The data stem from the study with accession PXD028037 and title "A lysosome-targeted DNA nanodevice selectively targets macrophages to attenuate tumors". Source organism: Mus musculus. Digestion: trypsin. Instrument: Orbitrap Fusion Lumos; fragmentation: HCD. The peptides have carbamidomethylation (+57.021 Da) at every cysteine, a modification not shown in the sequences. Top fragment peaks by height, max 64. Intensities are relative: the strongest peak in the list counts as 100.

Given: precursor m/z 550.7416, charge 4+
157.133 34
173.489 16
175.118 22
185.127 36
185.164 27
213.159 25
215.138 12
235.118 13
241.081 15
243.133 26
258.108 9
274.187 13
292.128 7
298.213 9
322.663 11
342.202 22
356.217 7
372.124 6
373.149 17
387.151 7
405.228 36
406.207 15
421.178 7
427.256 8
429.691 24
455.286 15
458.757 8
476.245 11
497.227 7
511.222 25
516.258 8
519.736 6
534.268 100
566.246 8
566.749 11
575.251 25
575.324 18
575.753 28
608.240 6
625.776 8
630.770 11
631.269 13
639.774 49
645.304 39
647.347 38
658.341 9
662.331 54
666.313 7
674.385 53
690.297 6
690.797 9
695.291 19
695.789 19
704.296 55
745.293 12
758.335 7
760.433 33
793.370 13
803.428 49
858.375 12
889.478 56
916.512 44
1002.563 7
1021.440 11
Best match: HPEEDHLYQEEMQEMVR, 99%
Theoretical neutral mass: 2198.9361 Da
Cleavages seen: 12 of 16
Source protein: Nitric oxide synthase, inducible (Nos2, P29477)
Taxon: Mus musculus
Neutral mass: 2198.937 Da
Order not fixed by the main ion series: H1-P2, E3-H6
What each peak is: 175.12 [y1], 274.19 [y2], 405.23 [y3], 534.27 [y4], 662.33 [y5], 793.37 [y6], 235.12 [b2], 745.29 [b6], 373.15 [b6^2+], 858.38 [b7], 429.69 [b7^2+], 1021.44 [b8], 511.22 [b8^2+], 575.25 [b9^2+], 639.77 [b10^2+], 704.30 [b11^2+], 516.26 [y4-H2O], 645.30 [y5-NH3], 322.66 [y5-H2O^2+], 566.25 [b9-H2O^2+], 630.77 [b10-H2O^2+], 695.29 [b11-H2O^2+], 695.79 [b11-NH3^2+], 258.11 [internal-QE], 292.13 [internal-YQ], 387.15 [internal-QEE], 566.75 [b9-H2O^2+ 13C], 575.75 [b9^2+ 13C], 631.27 [b10-H2O^2+ 13C]
Looks chimeric with: VLELIQSSGR, charge 2, m/z 551.32; its peaks: 213.16 [b2], 342.20 [b3], 406.21 [y4], 455.29 [b4], 647.35 [y6], 760.43 [y7], 889.48 [y8], 1002.56 [y9]